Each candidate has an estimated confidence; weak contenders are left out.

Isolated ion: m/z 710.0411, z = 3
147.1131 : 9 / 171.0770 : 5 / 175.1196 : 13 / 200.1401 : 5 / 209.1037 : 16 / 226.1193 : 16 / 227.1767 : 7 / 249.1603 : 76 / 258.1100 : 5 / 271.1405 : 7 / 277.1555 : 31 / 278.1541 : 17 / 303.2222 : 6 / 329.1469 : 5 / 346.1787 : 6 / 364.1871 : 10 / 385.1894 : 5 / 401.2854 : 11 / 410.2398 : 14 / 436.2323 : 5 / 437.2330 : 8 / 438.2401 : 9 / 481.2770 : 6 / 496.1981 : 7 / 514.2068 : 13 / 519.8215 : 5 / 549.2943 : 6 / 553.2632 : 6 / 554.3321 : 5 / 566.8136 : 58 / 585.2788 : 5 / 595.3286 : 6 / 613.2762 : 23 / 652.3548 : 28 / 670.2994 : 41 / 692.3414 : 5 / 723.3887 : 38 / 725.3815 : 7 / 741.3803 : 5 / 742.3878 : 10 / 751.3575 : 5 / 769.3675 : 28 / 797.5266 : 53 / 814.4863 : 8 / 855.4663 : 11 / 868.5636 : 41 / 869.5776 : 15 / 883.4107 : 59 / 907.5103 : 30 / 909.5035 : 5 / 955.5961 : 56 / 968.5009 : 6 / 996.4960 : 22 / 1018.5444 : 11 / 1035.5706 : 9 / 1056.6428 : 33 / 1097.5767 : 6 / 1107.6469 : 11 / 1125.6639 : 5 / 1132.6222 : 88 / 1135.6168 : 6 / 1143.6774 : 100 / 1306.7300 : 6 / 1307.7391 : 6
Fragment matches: 147.11 is y1 +K; 278.15 is y2 +M; 595.33 is y5 +GFL; 652.35 is y6 +G; 723.39 is y7 +A; 907.51 is y8 +K(+56.03); 1035.57 is y9 +Q; 1132.62 is y10 +P; 566.81 is y10++; 209.10 is b2 +AH; 514.21 is b5 +SSM; 613.28 is b6 +V; 670.30 is b7 +G; 769.37 is b8 +V; 385.19 is b8++; 883.41 is b9 +N; 996.50 is b10 +L; 1018.54 is y9-NH3; 496.20 is b5-H2O; 751.36 is b8-H2O; 585.28 is a6; 968.50 is a10; 226.12 is internal PQ; 271.14 is internal GVN; 410.24 is internal PQK(+56.03); 481.28 is internal PQK(+56.03)A
Best hit: AHSSMVGVNLPQK(+56.03)AGGFLMK
Estimated confidence: 0.90
Alternatives: none
Mods: propionylation on K13
Calculated monoisotopic mass: 2127.0969 Da
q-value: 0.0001
Protein match: Phosphoglycerate kinase 1 (PGK1, P00558)
Location: 172-191
Organism: Homo sapiens
Stretches of unproven order: A1-H2, S3-M5, G16-L18

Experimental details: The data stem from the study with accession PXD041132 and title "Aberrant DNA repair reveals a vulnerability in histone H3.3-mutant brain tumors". Source organism: Homo sapiens. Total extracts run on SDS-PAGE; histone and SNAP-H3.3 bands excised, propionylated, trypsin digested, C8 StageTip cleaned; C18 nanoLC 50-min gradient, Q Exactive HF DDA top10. Recorded for this sample: strain: U2OS; material: cells (histone gel bands from total extract). Peptides were generated by digestion with trypsin. Tandem mass spectra were obtained on Q Exactive HF by means of HCD fragmentation.